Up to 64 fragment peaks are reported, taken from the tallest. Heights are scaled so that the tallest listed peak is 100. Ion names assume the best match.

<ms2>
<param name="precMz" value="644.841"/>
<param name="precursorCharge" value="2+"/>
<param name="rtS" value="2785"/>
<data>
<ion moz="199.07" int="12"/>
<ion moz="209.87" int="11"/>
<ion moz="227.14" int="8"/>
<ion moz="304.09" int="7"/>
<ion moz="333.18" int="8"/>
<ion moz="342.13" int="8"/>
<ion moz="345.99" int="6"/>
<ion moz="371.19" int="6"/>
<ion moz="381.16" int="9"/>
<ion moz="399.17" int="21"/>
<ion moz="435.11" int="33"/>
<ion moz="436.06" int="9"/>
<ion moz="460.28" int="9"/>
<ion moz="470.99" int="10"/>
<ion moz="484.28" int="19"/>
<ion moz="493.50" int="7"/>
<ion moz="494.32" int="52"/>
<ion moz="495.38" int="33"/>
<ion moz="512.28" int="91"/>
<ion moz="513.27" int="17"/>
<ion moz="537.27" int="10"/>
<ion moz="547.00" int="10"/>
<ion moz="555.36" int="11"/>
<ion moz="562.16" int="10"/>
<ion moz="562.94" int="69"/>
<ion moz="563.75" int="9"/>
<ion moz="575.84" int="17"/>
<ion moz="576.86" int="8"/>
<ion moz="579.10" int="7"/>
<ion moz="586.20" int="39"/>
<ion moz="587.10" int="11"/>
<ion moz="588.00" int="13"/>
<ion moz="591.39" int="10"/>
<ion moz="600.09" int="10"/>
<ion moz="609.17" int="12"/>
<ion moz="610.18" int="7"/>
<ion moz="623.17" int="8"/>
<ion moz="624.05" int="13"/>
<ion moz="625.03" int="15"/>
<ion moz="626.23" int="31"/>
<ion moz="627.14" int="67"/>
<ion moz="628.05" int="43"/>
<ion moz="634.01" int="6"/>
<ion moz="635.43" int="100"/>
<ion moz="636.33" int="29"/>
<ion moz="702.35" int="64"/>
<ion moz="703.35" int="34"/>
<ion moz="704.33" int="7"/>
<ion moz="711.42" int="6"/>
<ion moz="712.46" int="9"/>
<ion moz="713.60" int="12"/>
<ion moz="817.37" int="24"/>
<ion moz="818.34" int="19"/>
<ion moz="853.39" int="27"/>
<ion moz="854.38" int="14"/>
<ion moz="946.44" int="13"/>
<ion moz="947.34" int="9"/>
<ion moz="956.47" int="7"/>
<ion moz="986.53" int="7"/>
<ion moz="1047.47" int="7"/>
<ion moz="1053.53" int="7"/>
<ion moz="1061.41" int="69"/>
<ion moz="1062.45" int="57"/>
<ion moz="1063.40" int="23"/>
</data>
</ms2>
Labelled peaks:
333.18 y3 +SAR
703.35 y7
1062.45 y10 +DED
227.14 b2 +LL
342.13 b3 +D
470.99 b4 +E
586.20 b5 +D
956.47 b9
199.07 a2
635.43 p-H2O++
587.10 b5 isotope
704.33 y7 isotope
1063.40 y10 isotope
Best candidate: LLDEDGTLVSAR
Assignment confidence: 98%
PTMs: none | Chemical formula: C54H93N15O21 | Theoretical neutral mass: 1287.6670 Da | Bonds covered: 5 of 11 | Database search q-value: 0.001 | Order not fixed by the main ion series: G6-V9, S10-R12

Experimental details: Proteins were cut into peptides with trypsin. Fragmentation: CID. Fragment masses are of low resolution, good to about 0.5 m/z.